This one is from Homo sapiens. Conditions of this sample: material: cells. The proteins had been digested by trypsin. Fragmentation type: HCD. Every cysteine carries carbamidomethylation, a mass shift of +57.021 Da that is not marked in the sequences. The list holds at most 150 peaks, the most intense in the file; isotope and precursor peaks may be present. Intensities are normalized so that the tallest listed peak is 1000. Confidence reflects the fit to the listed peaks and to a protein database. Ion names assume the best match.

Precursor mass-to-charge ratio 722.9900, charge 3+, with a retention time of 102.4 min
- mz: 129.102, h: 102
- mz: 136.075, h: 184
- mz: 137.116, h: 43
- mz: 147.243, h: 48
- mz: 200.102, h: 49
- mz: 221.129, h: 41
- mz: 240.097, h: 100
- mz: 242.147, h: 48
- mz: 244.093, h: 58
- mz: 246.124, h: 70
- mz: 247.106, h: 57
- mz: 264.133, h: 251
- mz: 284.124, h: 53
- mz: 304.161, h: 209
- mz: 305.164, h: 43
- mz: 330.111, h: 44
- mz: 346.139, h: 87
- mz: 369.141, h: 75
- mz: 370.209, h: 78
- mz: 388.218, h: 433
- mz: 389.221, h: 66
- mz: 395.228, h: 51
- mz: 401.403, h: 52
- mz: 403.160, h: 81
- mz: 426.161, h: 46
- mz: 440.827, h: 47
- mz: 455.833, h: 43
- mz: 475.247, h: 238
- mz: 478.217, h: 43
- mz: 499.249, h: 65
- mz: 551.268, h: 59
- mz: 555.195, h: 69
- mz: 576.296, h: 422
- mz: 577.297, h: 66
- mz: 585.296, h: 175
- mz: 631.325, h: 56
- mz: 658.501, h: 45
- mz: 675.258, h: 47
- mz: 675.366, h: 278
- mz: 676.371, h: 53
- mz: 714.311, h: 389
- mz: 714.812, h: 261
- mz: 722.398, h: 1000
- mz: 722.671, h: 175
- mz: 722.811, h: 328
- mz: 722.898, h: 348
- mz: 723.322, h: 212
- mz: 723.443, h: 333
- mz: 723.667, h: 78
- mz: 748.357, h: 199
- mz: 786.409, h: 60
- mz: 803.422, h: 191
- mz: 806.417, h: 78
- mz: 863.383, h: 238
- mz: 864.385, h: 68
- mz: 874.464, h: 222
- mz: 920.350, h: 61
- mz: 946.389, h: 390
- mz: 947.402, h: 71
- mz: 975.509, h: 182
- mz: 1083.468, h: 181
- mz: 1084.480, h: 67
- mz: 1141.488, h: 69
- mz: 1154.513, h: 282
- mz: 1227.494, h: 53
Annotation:
* 388.22 = y4
* 475.25 = y5 +S
* 576.30 = y6 +T
* 675.37 = y7 +V
* 803.42 = y8 +Q
* 874.46 = y9 +A
* 975.51 = y10 +T
* 129.10 = y1-H2O
* 370.21 = y4-H2O
* 786.41 = y8-NH3
* 240.10 = b2-H2O
* 369.14 = b3-H2O
* 426.16 = b4-H2O
* 555.20 = b5-H2O
* 200.10 = internal AQ
* 244.09 = internal QD
* 389.22 = y4 isotope
* 577.30 = y6 isotope
* 676.37 = y7 isotope
Top hit: Q(+0.98)QEGEASSQDMTAQVTSPSGK (40%); else QQEGEASSQDMTAQVTSPSGK with an M+1 precursor (35%); else QQEGEASSQ(+0.98)DMTAQVTSPSGK (5%); else QQ(+0.98)EGEASSQDMTAQVTSPSGK (5%)
Observed mass: 2165.948 Da